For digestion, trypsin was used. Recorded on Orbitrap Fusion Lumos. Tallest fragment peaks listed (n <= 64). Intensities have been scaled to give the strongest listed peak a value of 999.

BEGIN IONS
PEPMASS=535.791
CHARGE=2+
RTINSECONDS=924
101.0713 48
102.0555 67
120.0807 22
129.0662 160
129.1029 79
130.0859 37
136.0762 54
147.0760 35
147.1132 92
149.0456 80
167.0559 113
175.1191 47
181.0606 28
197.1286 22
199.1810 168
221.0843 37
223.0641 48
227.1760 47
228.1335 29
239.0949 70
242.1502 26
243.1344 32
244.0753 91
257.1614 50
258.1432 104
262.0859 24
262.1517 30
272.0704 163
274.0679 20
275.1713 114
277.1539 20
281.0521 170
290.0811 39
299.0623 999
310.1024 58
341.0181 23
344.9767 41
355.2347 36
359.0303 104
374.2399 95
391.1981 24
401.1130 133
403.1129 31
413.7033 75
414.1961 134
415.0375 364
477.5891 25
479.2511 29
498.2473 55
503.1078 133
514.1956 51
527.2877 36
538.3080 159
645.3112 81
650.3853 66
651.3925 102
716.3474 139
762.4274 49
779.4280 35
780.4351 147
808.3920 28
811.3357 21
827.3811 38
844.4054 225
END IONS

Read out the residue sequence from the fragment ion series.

Since the precursor at m/z 535.791 has charge 2+, its neutral mass is 1069.567 Da.

The y ions, taken from the C-terminus, build up from water plus a proton (19.018):
y1 175.1191: +156.1013 = R
y? 498.2473: +323.1282 = a gap (could be H + W, in either order)
y? 645.3112: +147.0639 = F
y? 716.3474: +71.0362 = A
y? 844.4054: +128.0580 = Q
Between the last y ion and the whole peptide (MH+): 226.17 = possibly L/I + L/I

b ladder (N-terminus first), start = proton (1.007):
b2 227.1760: +226.1687 = possibly L/I + L/I
b3 355.2347: +128.0587 = Q

These singly charged ions give only part of the sequence: (226.1687 Da)QAF(323.1282 Da)R.

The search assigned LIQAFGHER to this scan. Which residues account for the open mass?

Gap 226.1687 -> LI (226.168)
Gap 323.1282 -> GHE (323.123)
Peptide mass: 1069.567 Da (calculated).

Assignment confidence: 99%
Explained peaks: 175.1191 [y1], 498.2473 [y4], 645.3112 [y5], 716.3474 [y6], 844.4054 [y7], 479.2511 [y8++], 227.1760 [b2], 355.2347 [b3], 827.3811 [y7-NH3], 413.7033 [y7-H2O++], 414.1961 [y7-NH3++], 199.1810 [a2], 101.0713 [imm Q], 102.0555 [imm E], 120.0807 [imm F]